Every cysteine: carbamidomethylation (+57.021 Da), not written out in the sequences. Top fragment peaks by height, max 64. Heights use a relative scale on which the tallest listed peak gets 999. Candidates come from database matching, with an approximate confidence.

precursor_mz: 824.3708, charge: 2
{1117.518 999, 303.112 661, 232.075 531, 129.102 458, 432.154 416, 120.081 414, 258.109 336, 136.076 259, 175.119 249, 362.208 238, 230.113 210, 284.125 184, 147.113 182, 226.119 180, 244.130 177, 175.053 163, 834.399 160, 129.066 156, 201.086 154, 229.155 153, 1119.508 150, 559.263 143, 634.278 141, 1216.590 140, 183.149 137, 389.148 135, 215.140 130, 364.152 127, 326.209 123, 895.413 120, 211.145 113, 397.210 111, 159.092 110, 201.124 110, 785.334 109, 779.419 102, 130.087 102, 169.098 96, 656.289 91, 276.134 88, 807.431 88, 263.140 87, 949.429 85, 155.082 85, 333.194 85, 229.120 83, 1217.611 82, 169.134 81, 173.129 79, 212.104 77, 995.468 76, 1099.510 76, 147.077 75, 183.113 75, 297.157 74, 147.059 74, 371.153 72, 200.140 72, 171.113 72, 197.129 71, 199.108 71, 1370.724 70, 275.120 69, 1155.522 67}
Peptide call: [Carbamyl]-MGAEVPADSLGDEWK
How sure: 90%
Formula: C70H106N18O26S
Theoretical neutral mass: 1646.7246 Da
Cleavages seen: 10 of 14
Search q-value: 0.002
Measured neutral mass: 1646.727 Da
Peak identities: 147.113 [y1], 333.194 [y2], 634.278 [y5], 834.399 [y7], 949.429 [y8], 1117.518 [y10], 559.263 [y10^2+], 1216.590 [y11], 175.053 [b1], 232.075 [b2], 303.112 [b3], 432.154 [b4], 129.102 [y1-H2O], 130.087 [y1-NH3], 1099.510 [y10-H2O], 147.059 [a1], 275.120 [a3], 258.109 [internal GAE], 284.125 [internal PAD], 397.210 [internal AEVP], 159.092 [imm W]

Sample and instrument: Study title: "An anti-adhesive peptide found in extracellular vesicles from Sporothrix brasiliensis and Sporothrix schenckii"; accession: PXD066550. Sample: Sporothrix sp. Extracellular vesicles were isolated from two sporotrichosis agents, Sporothrix brasiliensis and Sporothrix schenckii, grown on solid medium, and their protein cargo was characterised by label-free proteomics to find shared and species-specific components. Three biological replicates per species were run, mostly in technical duplicate. Proteolysis was carried out with trypsin. Data were collected with HCD fragmentation on Orbitrap Exploris 480.